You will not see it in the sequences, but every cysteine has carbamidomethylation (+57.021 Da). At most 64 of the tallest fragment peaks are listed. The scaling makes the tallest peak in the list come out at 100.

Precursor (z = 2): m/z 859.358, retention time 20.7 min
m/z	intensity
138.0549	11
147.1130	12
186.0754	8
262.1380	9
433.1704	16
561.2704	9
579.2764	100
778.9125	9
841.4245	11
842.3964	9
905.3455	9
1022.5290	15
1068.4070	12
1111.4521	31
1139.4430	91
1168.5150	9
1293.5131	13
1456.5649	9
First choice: GSCERDAQ[Deamidated]YAPGYDK (80%) / something unlisted (20%)
Observed mass: 1716.701 Da
Annotated peaks:
138.0549	11	?
147.1130	12	y1
186.0754	8	?
262.1380	9	y2
433.1704	16	int. PGYD
561.2704	9	y5-H2O
579.2764	100	y5
778.9125	9	?
841.4245	11	?
842.3964	9	?
905.3455	9	b8
1022.5290	15	?
1068.4070	12	b9
1111.4521	31	y10-NH3
1139.4430	91	b10
1168.5150	9	?
1293.5131	13	b12
1456.5649	9	b13

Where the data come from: Organism(s): Homo sapiens. The sample: material: depleted plasma; treatment: adalimumab; clinical group: axial spondyloarthritis, non-responder. The digest was prepared with trypsin. The mass spectrometer used for acquisition was Q Exactive HF.